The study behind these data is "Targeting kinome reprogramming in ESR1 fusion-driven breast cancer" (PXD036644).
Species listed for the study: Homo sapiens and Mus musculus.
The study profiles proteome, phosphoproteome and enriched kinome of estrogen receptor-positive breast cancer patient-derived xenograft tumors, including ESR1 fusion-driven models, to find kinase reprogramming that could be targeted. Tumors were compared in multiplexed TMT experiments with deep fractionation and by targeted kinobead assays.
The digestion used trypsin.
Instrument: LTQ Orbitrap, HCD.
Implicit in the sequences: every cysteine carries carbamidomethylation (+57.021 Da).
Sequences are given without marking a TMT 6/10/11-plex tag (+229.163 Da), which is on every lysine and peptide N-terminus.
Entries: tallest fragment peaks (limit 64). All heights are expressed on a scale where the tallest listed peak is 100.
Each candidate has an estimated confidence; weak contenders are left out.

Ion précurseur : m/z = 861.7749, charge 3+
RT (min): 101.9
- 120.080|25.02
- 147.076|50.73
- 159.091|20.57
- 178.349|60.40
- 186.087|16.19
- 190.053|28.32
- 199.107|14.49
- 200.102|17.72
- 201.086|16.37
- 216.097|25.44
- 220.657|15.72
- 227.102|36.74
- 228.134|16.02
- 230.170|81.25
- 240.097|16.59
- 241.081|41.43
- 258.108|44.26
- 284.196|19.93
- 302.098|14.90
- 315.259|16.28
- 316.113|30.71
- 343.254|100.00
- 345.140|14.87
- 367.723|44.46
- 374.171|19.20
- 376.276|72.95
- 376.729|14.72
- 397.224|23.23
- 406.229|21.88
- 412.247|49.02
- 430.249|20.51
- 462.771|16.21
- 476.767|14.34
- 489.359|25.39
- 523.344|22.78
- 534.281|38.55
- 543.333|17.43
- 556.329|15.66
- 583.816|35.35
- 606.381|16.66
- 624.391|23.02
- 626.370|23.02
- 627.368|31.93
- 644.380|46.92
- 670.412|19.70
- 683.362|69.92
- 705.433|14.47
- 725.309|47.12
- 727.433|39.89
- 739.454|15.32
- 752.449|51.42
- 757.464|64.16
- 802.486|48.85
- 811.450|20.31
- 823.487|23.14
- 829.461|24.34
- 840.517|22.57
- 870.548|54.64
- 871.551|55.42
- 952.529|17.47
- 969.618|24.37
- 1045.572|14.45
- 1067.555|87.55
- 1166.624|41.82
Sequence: LPPSQAEDVQAALVALMSQEEQ
Estimated probability: 90%
Alternative assignments: nothing close
PTMs: only the fixed ones; Molecular formula: C108[13C]4H184N27[15N]O39S; Calculated monoisotopic mass: 2582.3101 Da; Precursor error: -2.8 ppm; Explained intensity: 30%; Bonds covered: 8 of 21; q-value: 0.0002; Protein: GDP-D-glucose phosphorylase 1 (GDPGP1, Q6ZNW5); Protein's organism: Homo sapiens; Observed mass: 2582.303 Da; Order not shown by the fragments: P2-S4, Q10-E21
Ions assigned:
y1	147.076
b1	343.254
b4	624.391
b5	752.449
b6	823.487
b7	952.529
b8	1067.555
b9	1166.624
y2-H2O	258.108
b4-H2O	606.381
a1	315.259
internal-ALV	284.196
internal-AED	316.113
internal-SQE	345.140
cleaved tag	230.170